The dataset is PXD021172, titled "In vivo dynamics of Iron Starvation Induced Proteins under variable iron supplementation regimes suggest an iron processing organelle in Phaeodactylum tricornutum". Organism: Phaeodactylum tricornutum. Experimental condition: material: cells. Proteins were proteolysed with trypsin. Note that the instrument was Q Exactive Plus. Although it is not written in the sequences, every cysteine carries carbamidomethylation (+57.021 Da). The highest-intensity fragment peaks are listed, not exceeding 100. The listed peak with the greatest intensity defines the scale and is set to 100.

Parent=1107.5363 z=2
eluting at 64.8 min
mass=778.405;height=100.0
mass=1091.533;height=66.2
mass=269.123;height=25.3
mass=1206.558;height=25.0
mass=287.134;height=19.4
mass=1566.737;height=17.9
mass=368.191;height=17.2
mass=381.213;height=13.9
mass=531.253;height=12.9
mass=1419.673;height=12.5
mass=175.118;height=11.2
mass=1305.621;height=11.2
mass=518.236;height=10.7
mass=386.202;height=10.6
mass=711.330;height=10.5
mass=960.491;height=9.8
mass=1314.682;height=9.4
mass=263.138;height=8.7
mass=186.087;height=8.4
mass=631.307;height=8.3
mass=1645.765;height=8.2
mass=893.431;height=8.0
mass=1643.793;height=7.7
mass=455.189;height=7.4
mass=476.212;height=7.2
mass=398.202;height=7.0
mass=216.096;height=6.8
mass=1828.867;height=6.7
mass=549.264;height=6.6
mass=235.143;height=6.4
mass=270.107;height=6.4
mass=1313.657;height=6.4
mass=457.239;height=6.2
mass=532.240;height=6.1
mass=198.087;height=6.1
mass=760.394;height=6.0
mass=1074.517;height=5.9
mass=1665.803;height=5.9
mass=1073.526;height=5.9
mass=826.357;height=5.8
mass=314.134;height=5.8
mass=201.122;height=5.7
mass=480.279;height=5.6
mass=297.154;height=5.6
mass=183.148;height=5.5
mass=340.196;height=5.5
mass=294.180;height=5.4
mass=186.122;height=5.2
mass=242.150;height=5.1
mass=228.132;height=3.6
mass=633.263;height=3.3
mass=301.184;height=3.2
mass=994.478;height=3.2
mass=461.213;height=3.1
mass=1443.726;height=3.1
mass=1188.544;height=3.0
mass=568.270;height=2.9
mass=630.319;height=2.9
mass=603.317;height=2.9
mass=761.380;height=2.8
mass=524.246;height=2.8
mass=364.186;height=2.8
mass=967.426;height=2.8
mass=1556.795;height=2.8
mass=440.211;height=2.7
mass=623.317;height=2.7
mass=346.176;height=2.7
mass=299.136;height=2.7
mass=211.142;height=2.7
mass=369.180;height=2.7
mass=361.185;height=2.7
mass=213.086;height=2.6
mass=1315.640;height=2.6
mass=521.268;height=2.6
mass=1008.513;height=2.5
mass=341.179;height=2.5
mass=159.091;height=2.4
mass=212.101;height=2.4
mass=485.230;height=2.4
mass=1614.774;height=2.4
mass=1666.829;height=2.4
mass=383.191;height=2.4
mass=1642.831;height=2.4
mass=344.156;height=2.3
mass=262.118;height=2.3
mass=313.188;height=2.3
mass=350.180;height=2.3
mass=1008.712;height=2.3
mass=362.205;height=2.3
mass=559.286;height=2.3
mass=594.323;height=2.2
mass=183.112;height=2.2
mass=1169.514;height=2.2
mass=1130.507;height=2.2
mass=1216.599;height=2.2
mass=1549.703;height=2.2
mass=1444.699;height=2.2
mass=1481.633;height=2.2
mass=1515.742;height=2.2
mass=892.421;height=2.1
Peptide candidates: {"ANTVYVFNVDPTDPSNVSFK": 0.99}
Chemical formula: C100H148N24O33 | Theoretical neutral mass: 2213.0641 Da | Error: -2.7 ppm | Bonds covered: 16 of 19 | From protein: Phytase-like domain-containing protein (PHATRDRAFT_47612, B7G4A0) | Position in protein: 363-382 | Species: Phaeodactylum tricornutum
Assignments:
- y2, 294.180
- y3, 381.213
- y4, 480.279
- y5, 594.323
- y7, 778.405
- y8, 893.431
- y9, 994.478
- y10, 1091.533
- y11, 1206.558
- y12, 1305.621
- y13, 1419.673
- y14, 1566.737
- y15, 1665.803
- y16, 1828.867
- b2, 186.087
- b3, 287.134
- b4, 386.202
- b5, 549.264
- b9, 1008.513
- y3-NH3, 364.186
- y7-H2O, 760.394
- y7-NH3, 761.380
- y10-H2O, 1073.526
- y11-H2O, 1188.544
- y14-NH3, 1549.703
- b3-H2O, 269.123
- b3-NH3, 270.107
- b4-H2O, 368.191
- b5-H2O, 531.253
- b5-NH3, 532.240
- b6-H2O, 630.319
- b6-NH3, 631.307
- b8-NH3, 892.421
- a5, 521.268
- int. TV-H2O, 183.112
- int. NT-H2O, 198.087
- int. TV, 201.122
- int. DP, 213.086
- int. NT, 216.096
- int. VY-CO, 235.143
- int. FN, 262.118
- int. VY, 263.138
- int. PSN, 299.136
- int. DPT, 314.134
- int. VFN, 361.185
- int. VYV, 362.205
- int. PSNV, 398.202
- int. FNVD, 476.212
- int. PSNVS, 485.230
- int. YVFN, 524.246